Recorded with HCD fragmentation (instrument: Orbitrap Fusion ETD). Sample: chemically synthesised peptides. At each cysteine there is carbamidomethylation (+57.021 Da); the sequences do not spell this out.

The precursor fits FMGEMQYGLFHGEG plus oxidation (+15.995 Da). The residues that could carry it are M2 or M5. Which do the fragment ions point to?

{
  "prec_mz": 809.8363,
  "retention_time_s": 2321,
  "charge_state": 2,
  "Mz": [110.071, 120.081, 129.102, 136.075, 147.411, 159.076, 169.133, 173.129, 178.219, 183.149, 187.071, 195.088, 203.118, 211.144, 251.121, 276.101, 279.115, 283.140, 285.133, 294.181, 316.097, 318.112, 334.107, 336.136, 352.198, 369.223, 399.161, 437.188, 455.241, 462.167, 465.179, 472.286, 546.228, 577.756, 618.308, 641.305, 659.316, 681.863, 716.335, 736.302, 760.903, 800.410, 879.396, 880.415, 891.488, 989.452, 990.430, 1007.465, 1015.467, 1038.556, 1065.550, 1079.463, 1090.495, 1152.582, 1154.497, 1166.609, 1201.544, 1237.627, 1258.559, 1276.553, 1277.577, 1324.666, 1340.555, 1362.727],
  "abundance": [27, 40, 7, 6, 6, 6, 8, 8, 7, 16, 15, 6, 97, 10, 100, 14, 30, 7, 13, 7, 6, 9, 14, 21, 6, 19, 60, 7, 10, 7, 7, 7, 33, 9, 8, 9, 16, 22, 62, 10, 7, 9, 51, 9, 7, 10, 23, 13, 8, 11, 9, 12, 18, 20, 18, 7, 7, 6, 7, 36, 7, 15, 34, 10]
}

The position is M5, as in FMGEM[Oxidation]QYGLFHGEG. A fit to b2 at 279.115, b3 at 336.136 and y10 at 1154.497 is obtained with M5 and not with M2.

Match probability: 0.99
Peak identities: 251.121 is a2, 716.335 is y7, 399.161 is y4, 879.396 is y8, 120.081 is immonium F, 1276.553 is y12-CH4SO, 1340.555 is y12, 546.228 is y5, 279.115 is b2, 110.071 is immonium H, 990.430 is y9-NH3, 336.136 is b3, 1154.497 is y10, 1090.495 is y10-CH4SO, 659.316 is y6, 187.071 is y2-H2O, 276.101 is int(M[Oxidation]Q), 334.107 is int(GEM[Oxidation]), 285.133 is int(FH), 1007.465 is y9, 989.452 is y9-H2O, 736.302 is y13++, 455.241 is int(GLFH), 577.756 is y10++, 641.305 is y6-H2O, 318.112 is int(MGE), 880.415 is y8 13C, 465.179 is b4, 1277.577 is y12-CH4SO 13C, 437.188 is a4, 462.167 is int(GEM[Oxidation]Q), 316.097 is int(GEM[Oxidation]-H2O), 136.075 is immonium Y, 195.088 is int(HG)